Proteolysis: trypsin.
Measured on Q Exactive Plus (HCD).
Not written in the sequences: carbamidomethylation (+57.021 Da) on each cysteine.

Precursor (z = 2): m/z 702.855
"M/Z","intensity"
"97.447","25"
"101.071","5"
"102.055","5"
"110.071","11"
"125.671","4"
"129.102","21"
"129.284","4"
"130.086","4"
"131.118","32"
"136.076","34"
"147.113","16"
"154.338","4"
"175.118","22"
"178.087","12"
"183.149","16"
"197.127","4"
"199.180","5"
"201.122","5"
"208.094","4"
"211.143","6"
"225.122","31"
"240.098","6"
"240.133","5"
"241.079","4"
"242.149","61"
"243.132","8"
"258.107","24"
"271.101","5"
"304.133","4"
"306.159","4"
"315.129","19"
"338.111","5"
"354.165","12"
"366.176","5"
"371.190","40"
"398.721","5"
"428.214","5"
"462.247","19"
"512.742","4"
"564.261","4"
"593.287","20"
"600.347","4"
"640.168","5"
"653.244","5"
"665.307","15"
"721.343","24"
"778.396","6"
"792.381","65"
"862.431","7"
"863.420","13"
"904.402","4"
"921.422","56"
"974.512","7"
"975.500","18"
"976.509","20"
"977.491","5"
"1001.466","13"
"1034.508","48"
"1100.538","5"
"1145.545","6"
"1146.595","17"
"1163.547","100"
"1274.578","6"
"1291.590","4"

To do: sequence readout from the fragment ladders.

In neutral form, the 2+ precursor at m/z 702.855 has a mass of 1403.695 Da.

y series, C-terminal end first, starting from the mass of water plus a proton (19.018):
y1 175.118: +156.100 = R
y2 306.159: +131.041 = M
y 462.247: +156.088 = a gap that may be R, or G + V (this step gives no order)
y 593.287: +131.040 = M
y 721.343: +128.056 = Q
y 792.381: +71.038 = A
y 921.422: +129.041 = E
y 1034.508: +113.086 = L/I
y 1163.547: +129.039 = E
Mass difference, last y ion to MH+: 241.16 = a gap that may be L/I + Q (this step gives no order)

b ladder, read from the N-terminal end, beginning with a proton (1.007):
b2 242.149: +241.142 = a gap that may be L/I + Q (this step gives no order)
b3 371.190: +129.041 = E

So far the sequence reads [gap 241.142]ELEAQM[gap 156.088]MR, with masses in place of the unread parts. Read L as L or I.

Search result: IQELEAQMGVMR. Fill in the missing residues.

Gap 241.142 -> IQ (241.143)
Gap 156.088 -> GV (156.090)
Total: 1403.690 Da calculated, 1403.695 Da from the precursor.

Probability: 99%
Assigned peaks:
| m/z | ion |
|---|---|
| 175.118 | y1 |
| 306.159 | y2 |
| 462.247 | y4 |
| 593.287 | y5 |
| 721.343 | y6 |
| 792.381 | y7 |
| 921.422 | y8 |
| 1034.508 | y9 |
| 1163.547 | y10 |
| 242.149 | b2 |
| 371.190 | b3 |
| 904.402 | y8-NH3 |
| 1145.545 | y10-H2O |
| 1274.578 | y11-NH3 |
| 225.122 | b2-NH3 |
| 354.165 | b3-NH3 |
| 240.098 | internal QE-H2O |
| 243.132 | internal EL |
| 258.107 | internal QE |
| 101.071 | immonium Q |
| 102.055 | immonium E |